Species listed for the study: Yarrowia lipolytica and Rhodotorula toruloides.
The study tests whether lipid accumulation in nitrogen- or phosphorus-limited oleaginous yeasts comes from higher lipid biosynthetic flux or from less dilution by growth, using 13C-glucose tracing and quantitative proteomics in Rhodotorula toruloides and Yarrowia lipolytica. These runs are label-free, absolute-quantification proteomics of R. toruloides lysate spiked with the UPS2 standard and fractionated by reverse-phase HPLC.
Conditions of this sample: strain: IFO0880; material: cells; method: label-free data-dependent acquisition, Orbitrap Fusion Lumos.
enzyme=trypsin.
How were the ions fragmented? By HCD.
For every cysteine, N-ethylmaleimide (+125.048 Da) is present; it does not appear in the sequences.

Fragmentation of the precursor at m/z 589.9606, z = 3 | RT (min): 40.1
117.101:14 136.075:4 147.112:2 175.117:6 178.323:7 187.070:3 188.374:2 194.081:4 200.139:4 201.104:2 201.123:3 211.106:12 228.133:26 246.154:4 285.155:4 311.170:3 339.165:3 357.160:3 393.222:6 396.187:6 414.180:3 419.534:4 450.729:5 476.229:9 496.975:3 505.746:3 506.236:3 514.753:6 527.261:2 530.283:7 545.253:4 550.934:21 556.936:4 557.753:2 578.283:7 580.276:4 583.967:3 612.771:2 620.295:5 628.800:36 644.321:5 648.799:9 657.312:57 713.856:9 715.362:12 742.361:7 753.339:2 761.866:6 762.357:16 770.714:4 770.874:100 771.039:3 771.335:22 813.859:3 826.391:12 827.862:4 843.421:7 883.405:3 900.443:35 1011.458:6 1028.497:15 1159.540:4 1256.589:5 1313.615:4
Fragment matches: y1 (175.117), a2 (200.139), b2-NH3 (211.106), b2 (228.133), y2 (246.154), b3 (285.155), int(PMQ) (357.160), y3 (393.222), int(GPMQ) (414.180), y8(2+) (450.729), y9-NH3(2+) (506.236), y9(2+) (514.753), y4 (530.283), y16(3+) (556.936), y10(2+) (580.276), parent-H2O(3+) (583.967), y11-NH3(2+) (620.295), y11(2+) (628.800), y5 (644.321), y12-NH3(2+) (648.799), y12(2+) (657.312), y13(2+) (713.856), y6 (715.362), y14(2+) (742.361), b15-NH3(2+) (753.339), b15(2+) (761.866), y15-NH3(2+) (762.357), y15(2+) (770.874), y7-NH3 (826.391), y7 (843.421), y8-NH3 (883.405), y8 (900.443), y9-NH3 (1011.458), y9 (1028.497), y10 (1159.540), y11 (1256.589), y12 (1313.615)
Putative peptide: VQGGLGPMQGQANHFAR
Assignment confidence: 99%
Also possible: none
Mods: none
Error: -2.0 ppm
Share of listed intensity explained: 76%
Bond coverage: 16 of 16
Neutral mass: 1766.860 Da
Cleavage: one end was not made by the enzyme